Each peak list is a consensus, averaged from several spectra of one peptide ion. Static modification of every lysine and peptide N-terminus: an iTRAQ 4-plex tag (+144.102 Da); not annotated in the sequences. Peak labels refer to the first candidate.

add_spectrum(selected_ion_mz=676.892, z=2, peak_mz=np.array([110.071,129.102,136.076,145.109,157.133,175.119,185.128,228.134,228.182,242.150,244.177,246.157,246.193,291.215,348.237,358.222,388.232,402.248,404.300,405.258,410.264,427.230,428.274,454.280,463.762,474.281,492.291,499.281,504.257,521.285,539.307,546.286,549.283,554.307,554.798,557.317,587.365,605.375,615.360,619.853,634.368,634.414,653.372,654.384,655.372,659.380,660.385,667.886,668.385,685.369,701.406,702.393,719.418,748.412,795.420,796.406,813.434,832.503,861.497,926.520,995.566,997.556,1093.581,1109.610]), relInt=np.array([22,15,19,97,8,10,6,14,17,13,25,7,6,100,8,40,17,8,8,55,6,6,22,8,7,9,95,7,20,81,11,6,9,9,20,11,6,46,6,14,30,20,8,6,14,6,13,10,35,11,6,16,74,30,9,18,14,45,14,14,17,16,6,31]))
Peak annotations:
- y1 +K, 291.215
- y2 +N, 405.258
- y3 +S, 492.291
- y4 +L, 605.375
- y5 +N, 719.418
- y6 +L, 832.503
- y7 +Y, 995.566
- y8 +N, 1109.610
- b1 +V, 244.177
- b2 +N, 358.222
- b3 +Y, 521.285
- b4 +L, 634.368
- b5 +N, 748.412
- b6 +L, 861.497
- y2-NH3, 388.232
- y3-H2O, 474.281
- y4-H2O, 587.365
- y5-H2O, 701.406
- y5-NH3, 702.393
- b3-NH3, 504.257
- p-H2O^2, 667.886
- p-NH3^2, 668.385
- internal LN, 228.134
- immonium Y, 136.076
- cleaved tag, 145.109
Putative IDs:
1) VNYLNLSNK (99%)
Modified residues: only the fixed ones
Chemical formula: C55[13C]6H101N15[15N]2O17
Monoisotopic mass: 1351.7703 Da
Intensity explained: 69%

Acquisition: The sample was obtained from Plasmodium falciparum. Fragmentation method: HCD.